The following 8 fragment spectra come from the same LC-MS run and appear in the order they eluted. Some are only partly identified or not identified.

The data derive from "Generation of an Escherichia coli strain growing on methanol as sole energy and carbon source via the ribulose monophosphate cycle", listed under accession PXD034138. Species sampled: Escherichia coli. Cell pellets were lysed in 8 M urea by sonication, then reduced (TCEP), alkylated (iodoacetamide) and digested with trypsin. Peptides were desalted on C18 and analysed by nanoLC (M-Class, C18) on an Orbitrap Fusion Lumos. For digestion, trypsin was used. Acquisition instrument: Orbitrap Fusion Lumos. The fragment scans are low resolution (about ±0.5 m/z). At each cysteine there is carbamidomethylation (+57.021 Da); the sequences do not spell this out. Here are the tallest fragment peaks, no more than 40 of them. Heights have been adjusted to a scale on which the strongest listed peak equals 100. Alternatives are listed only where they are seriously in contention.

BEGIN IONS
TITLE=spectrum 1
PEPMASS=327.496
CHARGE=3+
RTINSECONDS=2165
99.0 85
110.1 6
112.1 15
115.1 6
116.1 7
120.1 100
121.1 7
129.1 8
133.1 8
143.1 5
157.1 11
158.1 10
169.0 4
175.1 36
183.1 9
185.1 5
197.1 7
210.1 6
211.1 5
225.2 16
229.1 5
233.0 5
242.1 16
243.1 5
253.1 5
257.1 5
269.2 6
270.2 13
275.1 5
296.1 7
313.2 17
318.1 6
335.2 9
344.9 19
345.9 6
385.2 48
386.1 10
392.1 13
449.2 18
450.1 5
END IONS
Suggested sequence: RLDFGGCR
Confidence: 99%
Fragment annotation: imm(F) = 120.1 | a1 = 129.1 | y1-H2O = 157.1 | y1 = 175.1 | y4++ = 225.2 | a2 = 242.1 | b2-NH3 = 253.1 | b2 = 270.2 | y2-NH3 = 318.1 | y2 = 335.2 | b3 = 385.2 | b3 13C = 386.1 | y3 = 392.1 | y4 = 449.2 | y4 13C = 450.1

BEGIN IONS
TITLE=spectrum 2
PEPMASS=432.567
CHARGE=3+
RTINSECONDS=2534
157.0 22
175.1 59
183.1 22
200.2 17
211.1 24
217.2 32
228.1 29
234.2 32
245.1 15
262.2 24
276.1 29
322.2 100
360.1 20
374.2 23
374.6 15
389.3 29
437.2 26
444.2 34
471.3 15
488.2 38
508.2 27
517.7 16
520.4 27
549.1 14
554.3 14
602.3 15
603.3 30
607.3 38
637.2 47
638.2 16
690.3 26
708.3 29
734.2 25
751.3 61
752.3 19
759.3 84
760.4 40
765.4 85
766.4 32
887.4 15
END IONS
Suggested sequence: FNFKGVDQGKR
Confidence: 99%
Fragment annotation: y1-H2O = 157.0 | y1 = 175.1 | a2 = 234.2 | b2-NH3 or y4++ = 245.1 | b2 = 262.2 | y3 = 360.1 | b10+++ = 374.6 | y8++ = 444.2 | y4-NH3 = 471.3 | y4 = 488.2 | y9++ = 517.7 | y5 = 603.3 | y7 = 759.3 | y7 13C = 760.4 | y8 = 887.4

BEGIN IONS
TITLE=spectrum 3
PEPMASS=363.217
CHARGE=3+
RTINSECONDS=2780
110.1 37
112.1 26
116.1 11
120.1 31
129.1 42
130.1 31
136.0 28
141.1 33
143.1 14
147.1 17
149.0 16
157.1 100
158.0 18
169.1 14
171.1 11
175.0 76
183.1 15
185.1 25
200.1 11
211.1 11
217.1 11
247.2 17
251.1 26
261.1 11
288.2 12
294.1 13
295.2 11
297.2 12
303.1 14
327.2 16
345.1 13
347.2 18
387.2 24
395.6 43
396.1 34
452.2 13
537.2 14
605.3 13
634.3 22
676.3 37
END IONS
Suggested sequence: AILPAQYRR
Confidence: 95%
Fragment annotation: imm(Y) = 136.0 | a2 or y1-H2O = 157.1 | y1 = 175.0 | b2 = 185.1 | y5++ = 347.2 | y6++ = 395.6 | y7++ = 452.2

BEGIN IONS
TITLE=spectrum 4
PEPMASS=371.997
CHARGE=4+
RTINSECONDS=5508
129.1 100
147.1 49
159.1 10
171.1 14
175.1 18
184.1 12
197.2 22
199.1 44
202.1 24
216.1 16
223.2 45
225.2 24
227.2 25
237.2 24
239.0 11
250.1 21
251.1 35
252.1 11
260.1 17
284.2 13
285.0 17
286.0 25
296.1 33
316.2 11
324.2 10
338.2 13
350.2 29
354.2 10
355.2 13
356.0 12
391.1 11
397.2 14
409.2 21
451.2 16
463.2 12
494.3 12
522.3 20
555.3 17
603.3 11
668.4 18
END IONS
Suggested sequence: KLIIVHLLGTHIK
Confidence: 99%
Fragment annotation: y1-H2O = 129.1 | y1 = 147.1 | y3++ = 199.1 | b2-NH3 = 225.2 | y2 = 260.1 | b5++ = 284.2 | b3 = 355.2 | y3 = 397.2 | b9++ = 494.3 | y5 = 555.3 | y6 = 668.4

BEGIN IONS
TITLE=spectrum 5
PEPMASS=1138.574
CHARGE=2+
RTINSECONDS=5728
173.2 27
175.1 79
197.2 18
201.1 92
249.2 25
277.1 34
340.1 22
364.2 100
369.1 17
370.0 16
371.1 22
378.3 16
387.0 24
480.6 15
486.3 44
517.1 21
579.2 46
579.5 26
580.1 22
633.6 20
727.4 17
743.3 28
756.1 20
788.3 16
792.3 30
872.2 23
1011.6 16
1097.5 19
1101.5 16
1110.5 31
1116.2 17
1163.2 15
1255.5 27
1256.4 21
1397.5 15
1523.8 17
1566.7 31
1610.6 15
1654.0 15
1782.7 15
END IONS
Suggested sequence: AEYLESPTIDEREQEVLVR
Confidence: 99%
Fragment annotation: a2 = 173.2 | y1 = 175.1 | b2 = 201.1 | b3 = 364.2 | y3-H2O = 369.1 | y3 = 387.0 | y4 = 486.3 | y9++ = 579.2 | y6 = 743.3 | y13++ = 792.3 | y7 = 872.2 | y8-NH3 = 1011.6 | b10-H2O = 1101.5 | y10-NH3 = 1255.5 | y10-NH3 13C = 1256.4 | y13-NH3 = 1566.7

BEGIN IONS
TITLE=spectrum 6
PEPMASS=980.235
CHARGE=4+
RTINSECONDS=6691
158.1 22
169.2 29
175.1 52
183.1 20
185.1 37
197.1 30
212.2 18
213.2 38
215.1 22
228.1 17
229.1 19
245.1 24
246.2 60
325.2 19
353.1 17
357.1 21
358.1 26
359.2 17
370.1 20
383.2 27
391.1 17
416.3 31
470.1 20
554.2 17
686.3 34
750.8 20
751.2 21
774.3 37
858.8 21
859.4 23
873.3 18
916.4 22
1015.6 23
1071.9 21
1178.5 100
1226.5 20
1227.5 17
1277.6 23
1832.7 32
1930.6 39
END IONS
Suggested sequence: FKDEIVPVMTQSNGQTLVVDTDEQPRTDASAEGLAR
Confidence: 90%
Fragment annotation: y1-NH3 = 158.1 | y1 = 175.1 | y2-H2O = 228.1 | y2-NH3 = 229.1 | y2 = 246.2 | b3 = 391.1 | y4 = 416.3 | y13++ or y7-NH3 = 686.3 | y14++ = 751.2 | y8 or b14++ = 774.3 | y16++ = 859.4 | y17++ = 916.4 | y19++ = 1015.6 | y20++ = 1071.9

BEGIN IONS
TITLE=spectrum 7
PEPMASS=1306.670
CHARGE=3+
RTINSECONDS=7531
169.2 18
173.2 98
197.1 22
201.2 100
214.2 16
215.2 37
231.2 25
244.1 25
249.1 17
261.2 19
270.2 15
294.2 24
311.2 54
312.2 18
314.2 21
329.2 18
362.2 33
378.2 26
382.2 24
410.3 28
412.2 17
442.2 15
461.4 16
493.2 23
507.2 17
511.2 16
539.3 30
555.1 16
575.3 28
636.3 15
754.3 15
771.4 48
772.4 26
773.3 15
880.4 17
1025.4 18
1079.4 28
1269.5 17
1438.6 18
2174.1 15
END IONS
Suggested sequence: TVLTNSGVLYITDDGKHIIQGPMYDVSGTAPVNVTNK
Confidence: 60%
Fragment annotation: a2 = 173.2 | b2 = 201.2 | y4++ = 231.2 | y2-NH3 = 244.1 | y2 = 261.2 | b3 = 314.2 | y3 = 362.2 | y4 = 461.4 | b5-H2O = 511.2 | y5 = 575.3 | b8-H2O or y7-NH3 = 754.3 | y7 = 771.4 | y25-H2O+++ or y25-NH3+++ = 880.4

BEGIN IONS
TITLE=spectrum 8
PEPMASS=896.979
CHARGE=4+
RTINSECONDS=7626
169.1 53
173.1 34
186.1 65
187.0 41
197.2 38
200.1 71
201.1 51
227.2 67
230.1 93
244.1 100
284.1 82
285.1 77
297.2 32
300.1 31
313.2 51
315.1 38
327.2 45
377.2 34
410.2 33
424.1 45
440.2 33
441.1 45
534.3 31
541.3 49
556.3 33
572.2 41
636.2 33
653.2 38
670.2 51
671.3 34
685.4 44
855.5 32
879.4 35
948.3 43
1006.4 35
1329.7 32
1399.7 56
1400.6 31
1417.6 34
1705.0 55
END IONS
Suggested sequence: AAGLKTQFMGPEGVANVSLSNIAGESAEGLLVTKPK
Confidence: 90%
Fragment annotation: b3 = 200.1 | y2 = 244.1 | b4 = 313.2 | b5 = 441.1 | y5 = 572.2 | b7 = 670.2 | y6 = 685.4 | y8 = 855.5 | b9 = 948.3 | y14 = 1399.7 | y14 13C = 1400.6